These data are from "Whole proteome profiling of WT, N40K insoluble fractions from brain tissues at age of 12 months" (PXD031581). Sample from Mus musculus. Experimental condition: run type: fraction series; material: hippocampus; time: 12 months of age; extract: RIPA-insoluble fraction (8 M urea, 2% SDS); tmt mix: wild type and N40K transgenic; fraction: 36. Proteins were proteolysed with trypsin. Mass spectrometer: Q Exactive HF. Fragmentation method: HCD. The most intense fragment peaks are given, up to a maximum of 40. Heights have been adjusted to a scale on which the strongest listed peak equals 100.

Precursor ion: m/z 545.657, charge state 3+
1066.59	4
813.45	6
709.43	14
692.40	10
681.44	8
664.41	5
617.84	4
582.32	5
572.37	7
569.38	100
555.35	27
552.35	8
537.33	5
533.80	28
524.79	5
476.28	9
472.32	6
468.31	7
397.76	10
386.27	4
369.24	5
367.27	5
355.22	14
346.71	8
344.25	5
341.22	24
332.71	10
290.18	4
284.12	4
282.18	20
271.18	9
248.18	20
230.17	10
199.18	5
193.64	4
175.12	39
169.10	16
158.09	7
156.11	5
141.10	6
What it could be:
1. (tmt)-RVSHIEDPALIR	0.99
PTMs: a TMT 6/10/11-plex tag on the N-terminus
Calculated monoisotopic mass: 1633.9467 Da
Intensity explained: 79%
Bonds covered: 9 of 11
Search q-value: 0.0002
Species: Mus musculus
Residues the ladder does not order: V2-S3
Ions assigned:
1066.59	4 = b7
813.45	6 = y7
709.43	14 = b4
692.40	10 = b4-NH3
681.44	8 = a4
664.41	5 = ?
617.84	4 = b9++
582.32	5 = b8++
572.37	7 = b3
569.38	100 = y5
555.35	27 = b3-NH3
552.35	8 = y5-NH3
537.33	5 = ?
533.80	28 = b7++
524.79	5 = b7-H2O++
476.28	9 = b6++
472.32	6 = y4
468.31	7 = b2-NH3
397.76	10 = ?
386.27	4 = b1
369.24	5 = ?
367.27	5 = ?
355.22	14 = b4++
346.71	8 = b4-NH3++
344.25	5 = ?
341.22	24 = ?
332.71	10 = ?
290.18	4 = ?
284.12	4 = internal DPA
282.18	20 = internal PAL
271.18	9 = y2-NH3
248.18	20 = ?
230.17	10 = tag ion
199.18	5 = ?
193.64	4 = b1++
175.12	39 = y1
169.10	16 = internal PA
158.09	7 = y1-NH3
156.11	5 = ?
141.10	6 = internal PA-CO